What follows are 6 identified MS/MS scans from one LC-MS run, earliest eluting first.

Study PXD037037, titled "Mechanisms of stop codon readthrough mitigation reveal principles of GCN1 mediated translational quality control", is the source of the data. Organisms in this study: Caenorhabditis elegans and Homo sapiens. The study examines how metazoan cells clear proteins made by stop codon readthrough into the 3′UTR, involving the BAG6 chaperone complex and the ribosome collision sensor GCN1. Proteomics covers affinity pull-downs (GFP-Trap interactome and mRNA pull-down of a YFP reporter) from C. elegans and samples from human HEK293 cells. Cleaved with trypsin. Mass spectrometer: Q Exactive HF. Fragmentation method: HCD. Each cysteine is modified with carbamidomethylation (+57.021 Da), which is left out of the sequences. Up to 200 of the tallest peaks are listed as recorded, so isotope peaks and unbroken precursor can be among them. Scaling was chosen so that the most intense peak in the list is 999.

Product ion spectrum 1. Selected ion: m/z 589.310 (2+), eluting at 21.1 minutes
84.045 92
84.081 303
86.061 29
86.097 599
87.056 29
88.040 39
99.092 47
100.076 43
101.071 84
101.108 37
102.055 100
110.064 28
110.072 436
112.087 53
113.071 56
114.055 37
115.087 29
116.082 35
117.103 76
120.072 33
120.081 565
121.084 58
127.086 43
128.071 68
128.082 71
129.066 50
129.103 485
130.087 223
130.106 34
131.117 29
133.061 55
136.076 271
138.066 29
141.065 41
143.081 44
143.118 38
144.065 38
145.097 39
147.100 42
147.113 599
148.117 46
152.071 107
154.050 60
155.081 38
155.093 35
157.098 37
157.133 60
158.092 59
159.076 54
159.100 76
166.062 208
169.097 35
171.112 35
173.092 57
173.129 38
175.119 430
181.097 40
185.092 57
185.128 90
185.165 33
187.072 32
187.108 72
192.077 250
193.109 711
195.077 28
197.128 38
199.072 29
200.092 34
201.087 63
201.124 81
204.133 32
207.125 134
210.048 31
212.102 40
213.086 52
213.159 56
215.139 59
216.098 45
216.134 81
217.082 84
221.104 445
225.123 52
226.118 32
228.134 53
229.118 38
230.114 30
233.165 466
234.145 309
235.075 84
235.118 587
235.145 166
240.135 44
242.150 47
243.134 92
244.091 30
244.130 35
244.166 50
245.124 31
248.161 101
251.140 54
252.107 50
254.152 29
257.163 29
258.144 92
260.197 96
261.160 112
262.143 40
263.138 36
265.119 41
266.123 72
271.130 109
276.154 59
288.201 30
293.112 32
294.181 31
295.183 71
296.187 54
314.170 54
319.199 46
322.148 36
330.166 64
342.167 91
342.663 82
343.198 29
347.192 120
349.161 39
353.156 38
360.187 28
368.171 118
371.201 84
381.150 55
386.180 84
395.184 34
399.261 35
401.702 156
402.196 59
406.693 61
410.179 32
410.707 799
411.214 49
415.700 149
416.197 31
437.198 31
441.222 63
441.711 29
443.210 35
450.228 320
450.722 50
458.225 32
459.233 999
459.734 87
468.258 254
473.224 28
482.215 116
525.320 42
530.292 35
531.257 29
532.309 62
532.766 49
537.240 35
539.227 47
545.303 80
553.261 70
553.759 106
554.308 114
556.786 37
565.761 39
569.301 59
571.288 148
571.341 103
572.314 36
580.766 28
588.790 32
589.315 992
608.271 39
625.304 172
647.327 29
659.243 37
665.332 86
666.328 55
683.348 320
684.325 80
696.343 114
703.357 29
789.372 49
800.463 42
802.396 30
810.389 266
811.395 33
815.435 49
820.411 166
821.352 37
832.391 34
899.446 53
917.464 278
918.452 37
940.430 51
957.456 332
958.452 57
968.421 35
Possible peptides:
- LFPHNTPHSK, probability 99%
Theoretical neutral mass: 1176.6040 Da | Intensity explained: 43% | Stretches of unproven order: none
Annotated peaks: 84.081 (Imm-K-NH3), 86.097 (Imm-L/I), 87.056 (Imm-N), 101.108 (Imm-K), 110.072 (Imm-H), 120.081 (Imm-F), 121.084 (Imm-F iso1), 129.103 (y1-H2O), 130.087 (y1-NH3), 130.106 (y1-H2O iso1), 147.113 (y1), 148.117 (y1 iso1), 207.125 (int(PH-CO)), 216.098 (int(NT)), 216.134 (y2-H2O), 233.165 (a2), 234.145 (y2), 235.118 (int(PH)), 252.107 (int(HN)), 261.160 (b2), 276.154 (y5-H2O 2+), 349.161 (int(PHN)), 353.156 (int(HNT)), 371.201 (y3), 401.702 (y7-H2O 2+), 402.196 (y7-NH3 2+), 410.707 (y7 2+), 450.228 (y8-H2O 2+), 450.722 (y8-NH3 2+), 459.233 (y8 2+), 459.734 (y8 2+ iso1), 468.258 (y4), 532.766 (y9 2+), 569.301 (y5), 665.332 (y6-H2O), 683.348 (y6), 684.325 (int(PHNTPH)), 802.396 (y7-H2O), 820.411 (y7), 899.446 (y8-H2O), 917.464 (y8)

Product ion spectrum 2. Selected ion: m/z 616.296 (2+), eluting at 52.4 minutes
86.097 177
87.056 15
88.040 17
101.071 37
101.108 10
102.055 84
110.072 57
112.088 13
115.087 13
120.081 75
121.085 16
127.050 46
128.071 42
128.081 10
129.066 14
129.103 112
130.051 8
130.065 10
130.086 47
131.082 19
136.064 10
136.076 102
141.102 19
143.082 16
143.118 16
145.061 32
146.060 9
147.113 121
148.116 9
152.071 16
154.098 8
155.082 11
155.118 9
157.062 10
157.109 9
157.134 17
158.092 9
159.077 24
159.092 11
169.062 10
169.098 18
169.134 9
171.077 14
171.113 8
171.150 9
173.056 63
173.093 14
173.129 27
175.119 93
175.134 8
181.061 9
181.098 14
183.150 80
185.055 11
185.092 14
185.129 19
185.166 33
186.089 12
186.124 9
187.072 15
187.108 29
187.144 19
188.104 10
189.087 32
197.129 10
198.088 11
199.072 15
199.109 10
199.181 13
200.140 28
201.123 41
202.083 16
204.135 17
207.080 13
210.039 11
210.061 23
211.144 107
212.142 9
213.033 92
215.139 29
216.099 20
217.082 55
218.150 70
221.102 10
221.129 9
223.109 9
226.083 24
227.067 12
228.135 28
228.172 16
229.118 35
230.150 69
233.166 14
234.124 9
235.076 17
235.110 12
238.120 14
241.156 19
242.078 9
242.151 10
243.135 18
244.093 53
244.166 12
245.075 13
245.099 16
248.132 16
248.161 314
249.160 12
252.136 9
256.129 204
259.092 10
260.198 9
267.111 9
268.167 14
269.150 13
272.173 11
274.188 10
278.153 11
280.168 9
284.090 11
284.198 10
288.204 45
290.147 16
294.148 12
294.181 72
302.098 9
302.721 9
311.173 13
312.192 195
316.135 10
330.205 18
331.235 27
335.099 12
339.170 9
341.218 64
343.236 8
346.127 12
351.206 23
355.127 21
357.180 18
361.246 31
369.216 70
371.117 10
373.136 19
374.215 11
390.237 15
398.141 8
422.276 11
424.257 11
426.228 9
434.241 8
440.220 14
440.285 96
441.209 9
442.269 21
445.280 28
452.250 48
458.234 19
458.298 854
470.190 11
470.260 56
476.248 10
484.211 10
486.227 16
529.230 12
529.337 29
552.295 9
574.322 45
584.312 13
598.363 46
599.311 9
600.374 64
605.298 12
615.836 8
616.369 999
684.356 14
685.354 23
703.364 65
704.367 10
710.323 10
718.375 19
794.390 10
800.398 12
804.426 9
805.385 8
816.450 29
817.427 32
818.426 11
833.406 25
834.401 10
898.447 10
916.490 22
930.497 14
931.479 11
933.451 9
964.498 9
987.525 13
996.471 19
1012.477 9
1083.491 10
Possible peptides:
- GDENLEENIAK, probability 99%
Theoretical neutral mass: 1230.5728 Da | Intensity explained: 15% | Stretches of unproven order: G1-D2
Annotated peaks: 86.097 (Imm-L/I), 87.056 (Imm-N), 88.040 (Imm-D), 101.108 (Imm-K), 102.055 (Imm-E), 129.103 (y1-H2O), 130.086 (y1-NH3), 145.061 (a2), 147.113 (y1), 148.116 (y1 iso1), 173.056 (b2), 200.140 (y2-H2O), 201.123 (y2-NH3), 218.150 (y2), 284.090 (b3-H2O), 302.098 (b3), 331.235 (y3), 445.280 (y4), 529.230 (b5), 574.322 (y5), 685.354 (y6-H2O), 703.364 (y6), 704.367 (y6 iso1), 816.450 (y7), 930.497 (y8)
Probable second peptide in the scan: M[Oxidation]SYDLETAER (2+), giving 175.119 (y1), 235.076 (b2), 398.141 (b3), 476.248 (y4), 718.375 (y6), 833.406 (y7), 996.471 (y8)

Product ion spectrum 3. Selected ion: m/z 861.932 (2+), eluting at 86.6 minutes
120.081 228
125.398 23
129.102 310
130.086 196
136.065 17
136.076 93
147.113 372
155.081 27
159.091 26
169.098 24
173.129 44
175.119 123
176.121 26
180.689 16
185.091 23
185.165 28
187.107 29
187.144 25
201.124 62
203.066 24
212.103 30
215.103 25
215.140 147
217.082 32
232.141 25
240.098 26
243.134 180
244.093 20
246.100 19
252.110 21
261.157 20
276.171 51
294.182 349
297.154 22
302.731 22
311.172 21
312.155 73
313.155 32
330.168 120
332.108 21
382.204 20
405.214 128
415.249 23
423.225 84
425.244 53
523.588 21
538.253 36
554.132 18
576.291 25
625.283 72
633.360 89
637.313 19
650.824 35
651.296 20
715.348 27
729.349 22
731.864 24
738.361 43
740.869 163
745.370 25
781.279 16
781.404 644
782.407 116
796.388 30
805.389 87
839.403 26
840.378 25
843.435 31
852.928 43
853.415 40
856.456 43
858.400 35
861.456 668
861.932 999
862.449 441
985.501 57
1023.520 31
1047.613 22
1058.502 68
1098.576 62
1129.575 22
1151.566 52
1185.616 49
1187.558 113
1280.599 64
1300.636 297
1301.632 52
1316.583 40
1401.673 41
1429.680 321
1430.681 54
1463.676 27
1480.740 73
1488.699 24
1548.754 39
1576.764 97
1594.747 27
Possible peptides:
- IESLEQRELSDEFK, probability 99%
Theoretical neutral mass: 1721.8472 Da | Intensity explained: 61% | Stretches of unproven order: none
Annotated peaks: 120.081 (Imm-F), 129.102 (y1-H2O), 130.086 (y1-NH3), 147.113 (y1), 173.129 (int(SL-CO)), 201.124 (int(SL)), 203.066 (int(SD)), 215.140 (a2), 217.082 (int(ES)), 243.134 (b2), 276.171 (y2-H2O), 294.182 (y2), 312.155 (b3-H2O), 330.168 (b3), 332.108 (int(SDE)), 405.214 (y3-H2O), 423.225 (y3), 425.244 (b4-H2O), 538.253 (y4), 576.291 (y9 2+), 625.283 (y5), 650.824 (b11 2+), 715.348 (b12 2+), 731.864 (y12-H2O 2+), 738.361 (y6), 740.869 (y12 2+), 796.388 (y13-H2O 2+), 805.389 (y13 2+), 852.928 (prec-H2O 2+), 853.415 (prec-NH3 2+), 856.456 (b7), 861.932 (prec 2+), 985.501 (b8), 1023.520 (y8), 1098.576 (b9), 1151.566 (y9), 1185.616 (b10), 1280.599 (y10), 1300.636 (b11), 1301.632 (b11 iso1), 1429.680 (b12), 1430.681 (b12 iso1), 1480.740 (y12), 1548.754 (a13), 1576.764 (b13)

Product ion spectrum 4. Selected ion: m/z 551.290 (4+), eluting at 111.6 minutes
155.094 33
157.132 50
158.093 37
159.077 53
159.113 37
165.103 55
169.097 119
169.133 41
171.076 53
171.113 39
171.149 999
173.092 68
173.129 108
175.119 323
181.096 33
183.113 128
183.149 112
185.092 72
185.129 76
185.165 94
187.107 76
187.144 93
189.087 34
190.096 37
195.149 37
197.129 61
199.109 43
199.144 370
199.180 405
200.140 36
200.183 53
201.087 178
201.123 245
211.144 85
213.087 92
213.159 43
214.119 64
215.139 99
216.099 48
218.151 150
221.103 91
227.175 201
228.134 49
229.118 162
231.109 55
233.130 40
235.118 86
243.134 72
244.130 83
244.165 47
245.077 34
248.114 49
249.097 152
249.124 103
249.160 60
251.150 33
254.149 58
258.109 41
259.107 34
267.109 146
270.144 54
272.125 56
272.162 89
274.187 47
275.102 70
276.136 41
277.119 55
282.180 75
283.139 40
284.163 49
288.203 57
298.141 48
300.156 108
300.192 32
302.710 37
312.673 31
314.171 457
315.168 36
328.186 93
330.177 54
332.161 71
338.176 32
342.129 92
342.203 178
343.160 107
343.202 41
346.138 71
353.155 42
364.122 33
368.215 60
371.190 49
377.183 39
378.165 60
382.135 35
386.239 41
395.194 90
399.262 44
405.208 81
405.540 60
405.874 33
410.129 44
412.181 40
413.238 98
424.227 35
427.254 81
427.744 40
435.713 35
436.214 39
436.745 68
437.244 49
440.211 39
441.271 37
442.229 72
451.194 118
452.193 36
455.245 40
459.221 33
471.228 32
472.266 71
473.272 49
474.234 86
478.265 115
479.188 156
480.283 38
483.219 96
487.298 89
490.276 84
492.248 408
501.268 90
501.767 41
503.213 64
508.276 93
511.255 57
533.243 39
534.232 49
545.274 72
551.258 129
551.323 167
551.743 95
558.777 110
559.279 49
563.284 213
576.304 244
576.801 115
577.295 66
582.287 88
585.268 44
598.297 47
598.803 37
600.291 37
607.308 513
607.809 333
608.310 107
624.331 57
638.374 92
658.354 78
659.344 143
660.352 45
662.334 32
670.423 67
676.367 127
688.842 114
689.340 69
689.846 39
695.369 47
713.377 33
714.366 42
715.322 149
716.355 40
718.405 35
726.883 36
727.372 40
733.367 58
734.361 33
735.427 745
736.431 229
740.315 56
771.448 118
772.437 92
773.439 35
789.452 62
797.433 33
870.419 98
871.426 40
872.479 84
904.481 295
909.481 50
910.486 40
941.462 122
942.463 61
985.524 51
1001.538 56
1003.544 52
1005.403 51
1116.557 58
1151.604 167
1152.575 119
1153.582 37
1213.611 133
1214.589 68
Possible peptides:
- AAAEVLSALYPDEHPHNVLR, probability 99%
Theoretical neutral mass: 2201.1229 Da | Intensity explained: 28% | Stretches of unproven order: L6-A8, H16-V18
Annotated peaks: 158.093 (y1-NH3), 175.119 (y1), 214.119 (b3), 254.149 (int(LSA-H2O)), 272.125 (int(AAE)), 272.162 (int(LSA)), 282.180 (int(VLS-H2O)), 288.203 (y2), 300.156 (int(AEV)), 300.192 (int(VLS)), 315.168 (a4), 342.129 (int(PDE)), 342.203 (int(EVL)), 343.160 (b4), 368.215 (y6 2+), 371.190 (int(AAEV)), 382.135 (int(DEH)), 405.208 (y10 3+), 405.540 (y10 3+ iso1), 405.874 (y10 3+ iso2), 413.238 (int(AEVL)), 436.745 (y7 2+), 437.244 (y7 2+ iso1), 442.229 (b5), 479.188 (int(PDEH)), 501.268 (y8 2+), 501.767 (y8 2+ iso1), 558.777 (y9 2+), 559.279 (y9 2+ iso1), 598.297 (y10-H2O 2+), 598.803 (y10-H2O 2+ iso1), 607.308 (y10 2+), 607.809 (y10 2+ iso1), 608.310 (y10 2+ iso2), 624.331 (b7-H2O), 638.374 (y5), 688.842 (y11 2+), 689.340 (y11 2+ iso1), 689.846 (y11 2+ iso2), 695.369 (b8-H2O), 713.377 (b8), 718.405 (y6-NH3), 734.361 (b14 2+), 735.427 (y6), 736.431 (y6 iso1), 872.479 (y7), 1116.557 (y9), 1213.611 (y10)

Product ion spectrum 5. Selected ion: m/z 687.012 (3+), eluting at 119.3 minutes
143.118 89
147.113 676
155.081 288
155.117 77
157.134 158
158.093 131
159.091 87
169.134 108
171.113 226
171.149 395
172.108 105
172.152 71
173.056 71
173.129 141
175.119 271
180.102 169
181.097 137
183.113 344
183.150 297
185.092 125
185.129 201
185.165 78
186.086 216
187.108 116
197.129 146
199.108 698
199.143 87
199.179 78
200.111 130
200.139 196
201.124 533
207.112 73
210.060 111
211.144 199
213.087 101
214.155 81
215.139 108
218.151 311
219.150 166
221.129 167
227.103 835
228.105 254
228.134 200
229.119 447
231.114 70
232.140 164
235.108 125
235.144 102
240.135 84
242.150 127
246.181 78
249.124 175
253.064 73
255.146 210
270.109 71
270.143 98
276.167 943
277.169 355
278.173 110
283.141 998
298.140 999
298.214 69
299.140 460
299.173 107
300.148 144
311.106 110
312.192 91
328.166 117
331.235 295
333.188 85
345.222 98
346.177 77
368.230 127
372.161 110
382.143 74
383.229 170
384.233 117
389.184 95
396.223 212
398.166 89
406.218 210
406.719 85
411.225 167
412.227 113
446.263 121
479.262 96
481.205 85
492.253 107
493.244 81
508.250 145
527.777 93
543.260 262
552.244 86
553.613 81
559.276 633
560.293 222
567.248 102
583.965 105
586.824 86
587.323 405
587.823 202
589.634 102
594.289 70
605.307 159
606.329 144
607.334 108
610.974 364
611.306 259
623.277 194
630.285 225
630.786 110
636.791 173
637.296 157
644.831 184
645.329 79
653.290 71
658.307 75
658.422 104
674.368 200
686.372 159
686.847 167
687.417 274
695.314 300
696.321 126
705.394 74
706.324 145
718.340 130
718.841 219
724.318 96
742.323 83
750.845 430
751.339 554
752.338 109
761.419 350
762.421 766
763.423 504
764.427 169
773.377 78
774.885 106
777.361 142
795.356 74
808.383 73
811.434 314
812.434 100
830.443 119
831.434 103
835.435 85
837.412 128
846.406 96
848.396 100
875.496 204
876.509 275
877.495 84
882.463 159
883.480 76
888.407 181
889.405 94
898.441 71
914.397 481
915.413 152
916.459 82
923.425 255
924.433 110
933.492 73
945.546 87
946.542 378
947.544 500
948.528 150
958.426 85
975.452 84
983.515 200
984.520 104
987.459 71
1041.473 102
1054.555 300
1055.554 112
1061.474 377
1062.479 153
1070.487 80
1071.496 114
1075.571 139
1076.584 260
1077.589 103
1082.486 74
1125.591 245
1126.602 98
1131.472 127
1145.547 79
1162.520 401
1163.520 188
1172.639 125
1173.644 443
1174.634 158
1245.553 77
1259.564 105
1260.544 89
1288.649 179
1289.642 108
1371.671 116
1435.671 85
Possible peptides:
- LDPGQIM[Oxidation]YAATAHDLDLAK, probability 99%
Theoretical neutral mass: 2058.0092 Da | Intensity explained: 20% | Stretches of unproven order: L1-D2, P3-Q5
Annotated peaks: 147.113 (y1), 200.139 (y2-H2O), 201.124 (a2), 218.151 (y2), 229.119 (b2), 331.235 (y3), 406.218 (y7 2+), 406.719 (y7 2+ iso1), 446.263 (y4), 492.253 (y9 2+), 493.244 (b5-H2O), 527.777 (y10 2+), 606.329 (b6-H2O), 607.334 (b6-H2O iso1), 610.974 (y17 3+), 611.306 (y17 3+ iso1), 644.831 (y12 2+), 645.329 (y12 2+ iso1), 674.368 (y6), 718.340 (y13 2+), 718.841 (y13 2+ iso1), 742.323 (b14-NH3 2+), 750.845 (b14 2+), 774.885 (y14 2+), 811.434 (y7), 812.434 (y7 iso1), 882.463 (y8), 983.515 (y9), 984.520 (y9 iso1), 987.459 (b9-H2O), 1054.555 (y10), 1055.554 (y10 iso1), 1125.591 (y11), 1126.602 (y11 iso1), 1288.649 (y12), 1289.642 (y12 iso1), 1435.671 (y13)

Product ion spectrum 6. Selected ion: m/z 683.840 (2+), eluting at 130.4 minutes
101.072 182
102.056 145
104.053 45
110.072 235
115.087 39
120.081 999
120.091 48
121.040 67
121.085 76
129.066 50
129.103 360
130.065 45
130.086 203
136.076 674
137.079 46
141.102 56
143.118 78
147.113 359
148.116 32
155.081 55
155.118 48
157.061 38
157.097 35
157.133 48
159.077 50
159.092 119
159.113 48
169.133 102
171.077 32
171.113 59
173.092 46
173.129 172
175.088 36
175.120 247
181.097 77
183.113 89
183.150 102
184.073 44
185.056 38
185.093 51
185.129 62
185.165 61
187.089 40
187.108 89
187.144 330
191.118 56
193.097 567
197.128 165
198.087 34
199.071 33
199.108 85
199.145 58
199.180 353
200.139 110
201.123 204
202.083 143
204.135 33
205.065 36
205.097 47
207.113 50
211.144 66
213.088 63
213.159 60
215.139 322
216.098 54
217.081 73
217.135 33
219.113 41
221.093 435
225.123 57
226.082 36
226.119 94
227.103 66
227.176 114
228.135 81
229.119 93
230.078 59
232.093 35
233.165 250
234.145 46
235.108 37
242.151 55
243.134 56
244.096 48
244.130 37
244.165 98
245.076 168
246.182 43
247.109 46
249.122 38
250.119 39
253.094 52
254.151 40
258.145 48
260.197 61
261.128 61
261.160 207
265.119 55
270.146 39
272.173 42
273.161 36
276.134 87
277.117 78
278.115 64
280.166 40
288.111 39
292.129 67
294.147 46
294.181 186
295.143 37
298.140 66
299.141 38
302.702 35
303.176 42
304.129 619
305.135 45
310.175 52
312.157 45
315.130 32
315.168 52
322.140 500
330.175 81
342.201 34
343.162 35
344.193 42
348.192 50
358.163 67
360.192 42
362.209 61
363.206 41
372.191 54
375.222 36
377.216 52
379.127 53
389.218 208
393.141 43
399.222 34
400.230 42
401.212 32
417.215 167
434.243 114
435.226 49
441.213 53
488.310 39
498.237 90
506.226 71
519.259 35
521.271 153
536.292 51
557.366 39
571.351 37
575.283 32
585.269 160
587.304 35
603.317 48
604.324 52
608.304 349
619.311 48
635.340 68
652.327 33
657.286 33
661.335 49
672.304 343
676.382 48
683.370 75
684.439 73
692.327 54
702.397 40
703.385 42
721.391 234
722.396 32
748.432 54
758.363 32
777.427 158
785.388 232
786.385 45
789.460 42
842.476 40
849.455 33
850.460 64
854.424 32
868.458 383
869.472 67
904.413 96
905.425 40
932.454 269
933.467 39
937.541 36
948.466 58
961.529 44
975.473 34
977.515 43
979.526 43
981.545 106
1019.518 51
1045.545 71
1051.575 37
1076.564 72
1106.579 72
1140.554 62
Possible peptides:
- GYTLFLSSGM[Oxidation]FK, probability 99%
Theoretical neutral mass: 1365.6639 Da | Intensity explained: 43% | Stretches of unproven order: G1-Y2
Annotated peaks: 104.053 (Imm-M), 120.081 (Imm-F), 121.085 (Imm-F iso1), 129.103 (y1-H2O), 130.086 (y1-NH3), 136.076 (Imm-Y), 137.079 (Imm-Y iso1), 147.113 (y1), 148.116 (y1 iso1), 193.097 (a2), 221.093 (b2), 232.093 (int(SSG)), 294.147 (a3), 294.181 (y2), 304.129 (b3-H2O), 305.135 (b3-H2O iso1), 322.140 (b3), 348.192 (int(FLS)), 362.209 (int(TLF)), 377.216 (y3-CH4SO), 379.127 (int(SSGM[Oxidation])), 417.215 (b4-H2O), 434.243 (y4-CH4SO), 435.226 (b4), 441.213 (y3), 498.237 (y4), 521.271 (y5-CH4SO), 585.269 (y5), 608.304 (y6-CH4SO), 672.304 (y6), 721.391 (y7-CH4SO), 722.396 (y7-CH4SO iso1), 785.388 (y7), 786.385 (y7 iso1), 868.458 (y8-CH4SO), 932.454 (y8), 981.545 (y9-CH4SO), 1045.545 (y9)